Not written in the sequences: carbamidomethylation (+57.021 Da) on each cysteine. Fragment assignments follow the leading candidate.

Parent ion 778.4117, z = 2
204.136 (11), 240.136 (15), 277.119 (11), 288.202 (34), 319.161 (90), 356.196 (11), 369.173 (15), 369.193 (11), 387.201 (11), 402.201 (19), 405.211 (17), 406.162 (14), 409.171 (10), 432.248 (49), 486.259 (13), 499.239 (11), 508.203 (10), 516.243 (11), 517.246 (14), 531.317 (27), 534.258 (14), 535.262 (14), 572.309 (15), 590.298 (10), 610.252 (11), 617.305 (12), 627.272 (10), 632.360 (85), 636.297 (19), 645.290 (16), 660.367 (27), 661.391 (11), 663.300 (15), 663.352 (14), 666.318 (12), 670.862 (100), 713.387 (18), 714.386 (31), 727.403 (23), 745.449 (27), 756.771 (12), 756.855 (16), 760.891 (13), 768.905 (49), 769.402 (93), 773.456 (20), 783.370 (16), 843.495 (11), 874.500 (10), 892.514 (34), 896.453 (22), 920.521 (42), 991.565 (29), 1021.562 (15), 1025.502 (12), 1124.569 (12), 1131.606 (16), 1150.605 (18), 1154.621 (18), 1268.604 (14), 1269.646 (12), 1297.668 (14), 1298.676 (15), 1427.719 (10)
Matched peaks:
  288.202 y2
  402.201 b4
  636.297 b6
  660.367 y6
  769.402 precursor-H2O++
  773.456 y7
  783.370 b7
  896.453 b8
  920.521 y8
  991.565 y9
  1154.621 y10
  1268.604 b12
  1269.646 y11
  1427.719 y13
Matches:
- KTGDYAFLSAVDLR - 0.99
Formula: C70H110N18O22
Calculated monoisotopic mass: 1554.8042 Da
Precursor mass error: +3.0 ppm
Intensity explained: 27%
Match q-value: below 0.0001
Neutral mass: 1554.809 Da
Residues the ladder does not order: T2-G3, S9-D12, L13-R14

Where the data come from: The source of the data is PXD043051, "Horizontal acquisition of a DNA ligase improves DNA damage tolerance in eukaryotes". Sample origin: Adineta vaga. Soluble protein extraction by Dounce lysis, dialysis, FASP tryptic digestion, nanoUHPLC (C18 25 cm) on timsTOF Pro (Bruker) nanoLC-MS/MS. Sample details: material: whole animal soluble protein extract. enzyme=trypsin. Instrument = timsTOF Pro.